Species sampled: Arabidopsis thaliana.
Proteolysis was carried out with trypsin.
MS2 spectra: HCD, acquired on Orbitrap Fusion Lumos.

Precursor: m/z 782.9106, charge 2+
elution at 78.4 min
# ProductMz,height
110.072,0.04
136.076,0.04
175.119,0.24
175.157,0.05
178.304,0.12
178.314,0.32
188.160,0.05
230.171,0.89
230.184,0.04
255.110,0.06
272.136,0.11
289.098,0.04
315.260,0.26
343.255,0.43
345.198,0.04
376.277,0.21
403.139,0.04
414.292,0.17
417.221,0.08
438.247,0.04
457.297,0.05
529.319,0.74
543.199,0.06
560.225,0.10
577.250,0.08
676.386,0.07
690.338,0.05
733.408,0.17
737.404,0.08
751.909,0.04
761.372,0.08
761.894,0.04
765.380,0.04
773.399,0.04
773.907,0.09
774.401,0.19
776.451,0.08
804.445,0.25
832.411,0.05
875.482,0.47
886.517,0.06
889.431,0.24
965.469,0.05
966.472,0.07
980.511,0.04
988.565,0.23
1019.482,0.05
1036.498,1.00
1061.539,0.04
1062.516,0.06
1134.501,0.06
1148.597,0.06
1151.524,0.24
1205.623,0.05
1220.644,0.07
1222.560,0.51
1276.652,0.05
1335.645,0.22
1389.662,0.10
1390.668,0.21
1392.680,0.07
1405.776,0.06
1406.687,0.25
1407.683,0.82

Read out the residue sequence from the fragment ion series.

The precursor at m/z 782.9106, charge 2+, has a neutral mass of 1563.807 Da.

y-ion ladder, read starting at the C-terminus, from H2O plus a proton (19.018):
y1 175.119: +156.101 = R
y? 417.221: +242.102 = possibly N + Q (order not shown)
y? 577.250: +160.029 = C(+57.02)
y? 690.338: +113.088 = L/I
y? 761.372: +71.034 = A
y? 832.411: +71.039 = A
y? 889.431: +57.020 = G
y? 1036.498: +147.067 = F
y? 1151.524: +115.026 = D
y? 1222.560: +71.036 = A
What is left from the last y ion to MH+: 342.25 = L/I with the terminal +229.16

b series | from N-terminus | start H+ (1.007):
b1 343.255: +342.248 = L/I with the terminal +229.16
b2 414.292: +71.037 = A
b3 529.319: +115.027 = D
b4 676.386: +147.067 = F
b5 733.408: +57.022 = G
b6 804.445: +71.037 = A
b7 875.482: +71.037 = A
b8 988.565: +113.083 = L/I
b9 1148.597: +160.032 = C(+57.02)
b10 1205.623: +57.026 = G
b11 1276.652: +71.029 = A
Mass difference, last b ion to MH+ minus H2O: 270.15 = possibly N + R (order not shown)

b 1276.652 plus y 175.119 differs from the neutral mass plus two protons by 114.05 = N

Spectrum assigned to (tmt)-LADFGAAIC(cam)GANR (calc. 1563.803 Da). Telling L from I takes more than these masses.

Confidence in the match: near certain
Ions assigned: 175.119 = y1, 417.221 = y4, 577.250 = y5, 690.338 = y6, 761.372 = y7, 832.411 = y8, 889.431 = y9, 1036.498 = y10, 1151.524 = y11, 1222.560 = y12, 343.255 = b1, 414.292 = b2, 529.319 = b3, 676.386 = b4, 733.408 = b5, 804.445 = b6, 875.482 = b7, 988.565 = b8, 1148.597 = b9, 1205.623 = b10, 1276.652 = b11, 272.136 = y2-NH3, 560.225 = y5-NH3, 1019.482 = y10-NH3, 1134.501 = y11-NH3, 315.260 = a1, 776.451 = a6, 773.907 = precursor-H2O 2+, 774.401 = precursor-NH3 2+, 289.098 = int C(cam)GA, 403.139 = int C(cam)GAN, 230.171 = tag ion